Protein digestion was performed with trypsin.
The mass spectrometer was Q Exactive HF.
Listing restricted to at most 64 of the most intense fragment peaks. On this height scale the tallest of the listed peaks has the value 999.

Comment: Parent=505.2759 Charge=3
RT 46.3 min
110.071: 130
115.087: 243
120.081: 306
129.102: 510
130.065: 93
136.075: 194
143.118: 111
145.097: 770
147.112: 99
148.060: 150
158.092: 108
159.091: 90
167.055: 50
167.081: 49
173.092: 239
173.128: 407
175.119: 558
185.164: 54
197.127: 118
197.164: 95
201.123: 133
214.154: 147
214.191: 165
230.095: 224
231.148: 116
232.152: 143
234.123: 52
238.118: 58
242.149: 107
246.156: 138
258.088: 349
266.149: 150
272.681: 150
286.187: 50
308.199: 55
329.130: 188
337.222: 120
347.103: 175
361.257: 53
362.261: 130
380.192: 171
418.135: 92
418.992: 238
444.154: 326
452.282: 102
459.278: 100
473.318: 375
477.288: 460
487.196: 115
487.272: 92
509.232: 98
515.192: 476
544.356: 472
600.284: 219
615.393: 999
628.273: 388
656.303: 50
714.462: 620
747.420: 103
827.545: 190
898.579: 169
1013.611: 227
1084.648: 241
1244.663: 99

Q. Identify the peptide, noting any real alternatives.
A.
* TGPC(cam)AEAIVAAGLKR, secure, 99%

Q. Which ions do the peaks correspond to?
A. 158.092 [y1-NH3]; 175.119 [y1]; 238.118 [b3-H2O]; 242.149 [int VAA]; 272.681 [y5(2+)]; 286.187 [y2-NH3]; 308.199 [y6(2+)]; 329.130 [int PC(cam)A]; 473.318 [y4]; 487.196 [b5]; 544.356 [y5]; 615.393 [y6]; 714.462 [y7]; 827.545 [y8]; 898.579 [y9]

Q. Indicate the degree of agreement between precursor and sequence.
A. Theoretical m/z = 505.2767, thus error = -1.6 ppm.